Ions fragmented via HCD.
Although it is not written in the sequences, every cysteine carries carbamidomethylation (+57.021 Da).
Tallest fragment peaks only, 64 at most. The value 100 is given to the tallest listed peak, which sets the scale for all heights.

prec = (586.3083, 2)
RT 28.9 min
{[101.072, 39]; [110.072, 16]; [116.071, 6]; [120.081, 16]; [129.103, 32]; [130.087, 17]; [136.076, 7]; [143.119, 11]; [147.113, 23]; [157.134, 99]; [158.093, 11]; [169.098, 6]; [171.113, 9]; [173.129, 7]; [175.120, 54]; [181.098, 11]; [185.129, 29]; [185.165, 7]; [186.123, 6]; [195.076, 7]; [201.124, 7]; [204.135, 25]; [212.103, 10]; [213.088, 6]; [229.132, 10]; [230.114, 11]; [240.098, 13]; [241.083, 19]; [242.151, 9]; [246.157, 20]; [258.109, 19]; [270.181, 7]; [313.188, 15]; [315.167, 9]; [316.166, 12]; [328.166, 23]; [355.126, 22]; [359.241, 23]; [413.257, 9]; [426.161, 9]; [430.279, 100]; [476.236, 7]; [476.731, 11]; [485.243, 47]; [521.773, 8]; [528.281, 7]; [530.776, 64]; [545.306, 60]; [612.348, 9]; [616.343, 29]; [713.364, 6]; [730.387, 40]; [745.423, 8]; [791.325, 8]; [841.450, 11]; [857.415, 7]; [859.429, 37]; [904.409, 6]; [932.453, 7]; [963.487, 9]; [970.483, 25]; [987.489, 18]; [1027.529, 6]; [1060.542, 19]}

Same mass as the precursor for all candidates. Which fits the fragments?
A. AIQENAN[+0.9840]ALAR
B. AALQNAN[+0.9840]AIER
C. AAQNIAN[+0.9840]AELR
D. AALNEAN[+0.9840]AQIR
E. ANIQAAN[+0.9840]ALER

Choice A (AIQENAN[+0.9840]ALAR). Ion types: b and y; matched: 11 for A, 1 for B, 1 for C, 1 for D and 1 for E.

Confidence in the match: near certain, 99%
Fragment matches: 175.120 y1 | 246.157 y2 | 359.241 y3 | 430.279 y4 | 545.306 y5 | 616.343 y6 | 730.387 y7 | 859.429 y8 | 987.489 y9 | 185.129 b2 | 313.188 b3 | 158.093 y1-NH3 | 229.132 y2-NH3 | 413.257 y4-NH3 | 528.281 y5-NH3 | 713.364 y7-NH3 | 485.243 y9-H2O^2 | 157.134 a2 | 230.114 int(QE-CO) | 240.098 int(QE-H2O) | 242.151 int(IQ) | 258.109 int(QE) | 101.072 Imm-Q